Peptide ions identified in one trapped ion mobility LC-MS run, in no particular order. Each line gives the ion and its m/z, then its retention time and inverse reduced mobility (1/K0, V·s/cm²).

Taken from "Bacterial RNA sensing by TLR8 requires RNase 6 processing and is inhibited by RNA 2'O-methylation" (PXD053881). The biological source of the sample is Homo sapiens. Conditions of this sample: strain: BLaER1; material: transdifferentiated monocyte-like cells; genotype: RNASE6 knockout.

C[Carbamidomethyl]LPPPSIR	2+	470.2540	23.1	0.830
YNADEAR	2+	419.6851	4.9	0.767
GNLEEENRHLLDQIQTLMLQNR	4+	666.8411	85.1	0.884
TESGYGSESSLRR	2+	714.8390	9.2	0.993
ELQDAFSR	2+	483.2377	26.6	0.825
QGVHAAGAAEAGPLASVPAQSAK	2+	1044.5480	33.5	1.185
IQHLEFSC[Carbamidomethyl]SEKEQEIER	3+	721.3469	31.6	0.894
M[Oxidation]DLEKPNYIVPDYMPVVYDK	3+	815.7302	74.5	0.939
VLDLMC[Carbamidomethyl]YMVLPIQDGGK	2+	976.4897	90.5	1.146
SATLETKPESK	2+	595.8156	6.4	0.911
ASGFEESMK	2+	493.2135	15.2	0.812
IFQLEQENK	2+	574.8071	32.2	0.888
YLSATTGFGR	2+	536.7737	32.8	0.848
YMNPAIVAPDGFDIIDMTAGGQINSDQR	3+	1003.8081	88.7	1.023
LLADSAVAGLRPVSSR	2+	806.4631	49.4	1.132
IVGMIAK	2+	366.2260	30.8	0.715
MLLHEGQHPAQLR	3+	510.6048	17.4	0.800
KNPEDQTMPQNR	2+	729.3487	7.4	0.955
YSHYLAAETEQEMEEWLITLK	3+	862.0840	89.1	0.964
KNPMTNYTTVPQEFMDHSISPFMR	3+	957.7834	79.0	1.005
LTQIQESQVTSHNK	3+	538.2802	13.3	0.821
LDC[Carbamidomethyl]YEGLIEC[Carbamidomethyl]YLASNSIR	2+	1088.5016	87.1	1.196
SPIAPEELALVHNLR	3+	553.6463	66.9	0.856
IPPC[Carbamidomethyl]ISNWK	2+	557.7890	44.4	0.871
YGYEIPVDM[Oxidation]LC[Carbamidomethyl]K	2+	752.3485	62.1	0.996
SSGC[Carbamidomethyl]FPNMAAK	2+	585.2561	24.4	0.874
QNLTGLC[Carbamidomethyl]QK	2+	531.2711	15.8	0.864
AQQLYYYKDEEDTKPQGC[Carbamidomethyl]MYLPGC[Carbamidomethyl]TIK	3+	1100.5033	58.4	1.124
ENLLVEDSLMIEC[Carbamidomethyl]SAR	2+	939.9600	78.9	1.119
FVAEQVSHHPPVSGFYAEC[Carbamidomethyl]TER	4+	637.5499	45.4	0.924
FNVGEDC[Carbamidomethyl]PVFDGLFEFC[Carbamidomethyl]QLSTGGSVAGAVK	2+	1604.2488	92.9	1.477
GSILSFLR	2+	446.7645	73.8	0.801
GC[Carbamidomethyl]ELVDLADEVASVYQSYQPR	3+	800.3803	93.0	1.018
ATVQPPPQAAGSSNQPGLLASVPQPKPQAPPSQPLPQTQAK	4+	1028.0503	64.4	1.133
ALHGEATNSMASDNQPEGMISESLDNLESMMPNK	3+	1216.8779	87.9	1.071
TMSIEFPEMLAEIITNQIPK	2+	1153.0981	95.3	1.245
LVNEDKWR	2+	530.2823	13.3	0.876
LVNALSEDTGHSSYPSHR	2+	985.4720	21.7	1.178
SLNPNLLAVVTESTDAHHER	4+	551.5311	67.9	0.833
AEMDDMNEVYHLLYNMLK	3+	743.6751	94.5	0.931
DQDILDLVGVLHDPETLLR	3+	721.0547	92.9	0.872
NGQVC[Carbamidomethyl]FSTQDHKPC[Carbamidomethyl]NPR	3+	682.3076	12.0	0.865
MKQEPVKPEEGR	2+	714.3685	6.3	0.971
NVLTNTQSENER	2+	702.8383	12.5	0.957
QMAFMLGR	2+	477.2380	51.7	0.807
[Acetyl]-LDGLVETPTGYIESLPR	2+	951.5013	86.1	1.133
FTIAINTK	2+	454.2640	42.8	0.792
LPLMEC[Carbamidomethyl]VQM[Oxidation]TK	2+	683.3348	47.6	0.969
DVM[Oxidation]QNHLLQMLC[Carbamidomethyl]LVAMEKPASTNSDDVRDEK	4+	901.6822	82.4	1.064